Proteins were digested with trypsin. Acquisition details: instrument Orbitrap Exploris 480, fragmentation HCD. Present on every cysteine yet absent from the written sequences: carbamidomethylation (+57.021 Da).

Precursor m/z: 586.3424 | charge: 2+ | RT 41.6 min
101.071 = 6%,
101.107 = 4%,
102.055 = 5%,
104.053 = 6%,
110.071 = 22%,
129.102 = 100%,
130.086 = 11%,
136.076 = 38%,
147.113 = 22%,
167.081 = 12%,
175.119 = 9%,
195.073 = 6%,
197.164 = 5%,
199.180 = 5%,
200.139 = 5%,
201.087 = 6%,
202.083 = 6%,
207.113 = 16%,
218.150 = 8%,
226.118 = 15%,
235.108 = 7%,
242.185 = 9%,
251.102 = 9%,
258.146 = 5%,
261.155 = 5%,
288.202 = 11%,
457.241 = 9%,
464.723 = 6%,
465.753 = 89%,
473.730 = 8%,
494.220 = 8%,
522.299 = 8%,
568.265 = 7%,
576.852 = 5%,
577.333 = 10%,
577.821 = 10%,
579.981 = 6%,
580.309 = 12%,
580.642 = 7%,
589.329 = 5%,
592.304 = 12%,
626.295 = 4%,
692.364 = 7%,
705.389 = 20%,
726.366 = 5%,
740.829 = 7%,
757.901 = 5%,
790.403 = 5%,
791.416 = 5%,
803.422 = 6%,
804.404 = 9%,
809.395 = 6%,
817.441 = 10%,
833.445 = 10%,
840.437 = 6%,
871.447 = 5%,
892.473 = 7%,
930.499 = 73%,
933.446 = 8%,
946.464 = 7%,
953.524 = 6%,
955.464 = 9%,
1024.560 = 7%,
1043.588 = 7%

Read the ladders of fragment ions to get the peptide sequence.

The precursor, m/z 586.3424 with charge state 2+, has neutral mass 1170.670 Da.

y series, C-terminal end first, starting from the mass of water plus a proton (19.018):
y1 175.119: +156.101 = R
y(n) 592.304: +417.185 = an unread stretch
y(n) 705.389: +113.085 = L/I
y(n) 833.445: +128.056 = Q
y(n) 930.499: +97.054 = P
y(n) 1043.588: +113.089 = L/I
Taking the last y ion from MH+ leaves 128.09 = K

What the steps support is KLPQL{417.185}R; they leave the rest open. L is written for L/I.

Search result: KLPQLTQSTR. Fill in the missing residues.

417.185 = TQST (calculated 417.186)
The peptide's calculated mass is 1170.672 Da.

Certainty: confident, 99%
Fragment annotation: 101.071: imm(Q), 101.107: a1, 175.119: y1, 242.185: b2, 457.241: y8-17^2, 465.753: y8^2, 522.299: y9^2, 577.333: p-18^2, 592.304: y5, 705.389: y6, 833.445: y7, 930.499: y8, 1043.588: y9